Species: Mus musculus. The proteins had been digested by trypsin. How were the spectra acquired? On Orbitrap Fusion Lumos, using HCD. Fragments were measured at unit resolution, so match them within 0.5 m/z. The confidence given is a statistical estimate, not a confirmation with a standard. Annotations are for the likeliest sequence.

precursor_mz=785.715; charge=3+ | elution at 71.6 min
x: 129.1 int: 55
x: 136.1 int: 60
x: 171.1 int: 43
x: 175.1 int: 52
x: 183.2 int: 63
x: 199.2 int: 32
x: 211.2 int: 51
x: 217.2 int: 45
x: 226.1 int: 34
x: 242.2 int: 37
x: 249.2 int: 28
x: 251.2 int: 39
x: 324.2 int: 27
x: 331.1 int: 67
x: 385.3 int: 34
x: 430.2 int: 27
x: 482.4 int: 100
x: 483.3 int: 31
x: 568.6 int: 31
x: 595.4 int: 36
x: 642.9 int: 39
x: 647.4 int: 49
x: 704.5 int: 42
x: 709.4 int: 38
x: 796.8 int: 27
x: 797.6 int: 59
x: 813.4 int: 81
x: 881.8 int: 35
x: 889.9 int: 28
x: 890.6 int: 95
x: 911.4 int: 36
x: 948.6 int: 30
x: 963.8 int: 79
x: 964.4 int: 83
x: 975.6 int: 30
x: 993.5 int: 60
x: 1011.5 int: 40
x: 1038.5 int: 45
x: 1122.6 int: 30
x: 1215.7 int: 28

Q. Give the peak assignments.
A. 175.1 y1+, 217.2 b2+, 331.1 b3+, 385.3 y3+, 430.2 b4+, 482.4 y4+, 483.3 y4+ isotope, 595.4 y5+, 642.9 y15+++, 709.4 y6+, 796.8 y13++, 889.9 y14++, 963.8 y15++, 975.6 y8-H2O+, 993.5 y8+, 1122.6 y9+

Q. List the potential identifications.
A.
1) TDNVFWGEHFEFHNLPPLR (99%)

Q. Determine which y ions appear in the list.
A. y1, y3, y4, y5, y6, y8, y9, y13, y14 and y15.